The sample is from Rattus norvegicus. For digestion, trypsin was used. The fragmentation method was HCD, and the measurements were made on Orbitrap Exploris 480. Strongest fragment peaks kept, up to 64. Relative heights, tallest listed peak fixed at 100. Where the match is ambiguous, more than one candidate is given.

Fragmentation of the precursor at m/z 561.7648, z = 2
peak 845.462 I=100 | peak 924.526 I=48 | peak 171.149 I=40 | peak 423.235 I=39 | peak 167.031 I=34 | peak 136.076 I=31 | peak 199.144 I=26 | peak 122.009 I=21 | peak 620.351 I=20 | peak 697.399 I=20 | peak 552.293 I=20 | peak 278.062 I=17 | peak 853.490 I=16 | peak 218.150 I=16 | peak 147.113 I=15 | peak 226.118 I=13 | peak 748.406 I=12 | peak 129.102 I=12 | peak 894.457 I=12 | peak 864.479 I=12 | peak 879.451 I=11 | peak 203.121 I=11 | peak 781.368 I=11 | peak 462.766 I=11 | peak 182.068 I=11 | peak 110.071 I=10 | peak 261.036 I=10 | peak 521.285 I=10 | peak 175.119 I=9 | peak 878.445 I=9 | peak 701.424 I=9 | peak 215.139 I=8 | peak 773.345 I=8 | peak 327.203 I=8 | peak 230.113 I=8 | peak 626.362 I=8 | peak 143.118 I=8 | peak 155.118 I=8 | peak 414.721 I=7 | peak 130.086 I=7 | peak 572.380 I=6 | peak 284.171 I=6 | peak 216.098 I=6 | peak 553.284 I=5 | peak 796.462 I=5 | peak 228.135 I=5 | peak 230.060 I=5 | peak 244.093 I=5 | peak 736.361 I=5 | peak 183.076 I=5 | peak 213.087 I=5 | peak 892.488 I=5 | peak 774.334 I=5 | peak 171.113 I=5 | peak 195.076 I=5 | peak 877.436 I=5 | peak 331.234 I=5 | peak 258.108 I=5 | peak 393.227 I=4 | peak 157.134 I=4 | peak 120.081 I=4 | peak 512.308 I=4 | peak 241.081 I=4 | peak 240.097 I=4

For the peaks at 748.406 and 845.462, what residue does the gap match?
They sit 97.056 apart, and that matches proline (P) (residue mass 97.053).

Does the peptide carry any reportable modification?
Yes, methylthio (MMTS) blocking on C1.

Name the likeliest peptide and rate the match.
- C(mmts)QPQVQAFR - near certain, 99%

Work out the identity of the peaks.
mz,ion
175.119,y1
393.227,y3
521.285,y4
620.351,y5
748.406,y6
845.462,y7
423.235,y7++
278.062,b2
414.721,y7-NH3++
261.036,b2-NH3
122.009,a1
120.081,imm. F
Likely co-fragmented peptide: VVAGVASALAHK/2 at m/z 561.84, with y1 147.113, b2 199.144, y2 284.171, b4 327.203, y6 626.362, y7 697.399, y8 796.462, y9 853.490, y10 924.526